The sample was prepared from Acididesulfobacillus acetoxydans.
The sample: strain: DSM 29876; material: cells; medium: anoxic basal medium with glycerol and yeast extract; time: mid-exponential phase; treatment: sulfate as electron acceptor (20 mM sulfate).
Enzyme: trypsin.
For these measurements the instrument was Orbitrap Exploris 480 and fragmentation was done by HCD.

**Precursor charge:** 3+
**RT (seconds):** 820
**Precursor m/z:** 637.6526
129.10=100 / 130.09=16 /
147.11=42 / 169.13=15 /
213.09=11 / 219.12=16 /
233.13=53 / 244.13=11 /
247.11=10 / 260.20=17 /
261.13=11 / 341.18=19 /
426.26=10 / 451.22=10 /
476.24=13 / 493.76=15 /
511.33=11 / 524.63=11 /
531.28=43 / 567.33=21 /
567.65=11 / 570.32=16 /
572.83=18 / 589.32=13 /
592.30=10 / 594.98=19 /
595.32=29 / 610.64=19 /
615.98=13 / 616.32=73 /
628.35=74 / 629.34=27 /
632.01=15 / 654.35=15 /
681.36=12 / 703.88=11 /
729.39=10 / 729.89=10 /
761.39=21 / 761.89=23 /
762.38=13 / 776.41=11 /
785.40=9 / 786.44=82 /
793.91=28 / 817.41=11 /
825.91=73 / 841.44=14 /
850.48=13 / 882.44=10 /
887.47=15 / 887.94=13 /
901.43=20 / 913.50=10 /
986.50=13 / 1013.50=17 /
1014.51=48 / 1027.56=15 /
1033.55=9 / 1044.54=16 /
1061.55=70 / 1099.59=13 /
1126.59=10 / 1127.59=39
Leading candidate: M(+15.99)IEDVLKDSEERM(+15.99)RK
Conf.: 0.99
Mods: oxidation on M1 and oxidation on M13; Monoisotopic mass: 1909.9237 Da; Mass error: +6.4 ppm; Explained intensity: 34%; Cleavages seen: 6 of 14; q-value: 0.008; Protein: Ribosome-recycling factor (frr, A0A8S0WHA8); Protein positions: 1-15
Fragment assignments: [(129.10, "y1-H2O"), (130.09, "y1-NH3"), (147.11, "y1"), (233.13, "a2"), (261.13, "b2"), (476.24, "y7^2"), (616.32, "p-CH4SO^3"), (654.35, "y10^2"), (703.88, "y11^2"), (729.39, "y12-CH4SO^2"), (761.39, "y12^2"), (793.91, "y13-CH4SO^2"), (817.41, "y13-NH3^2"), (825.91, "y13^2"), (887.47, "y7-CH4SO")]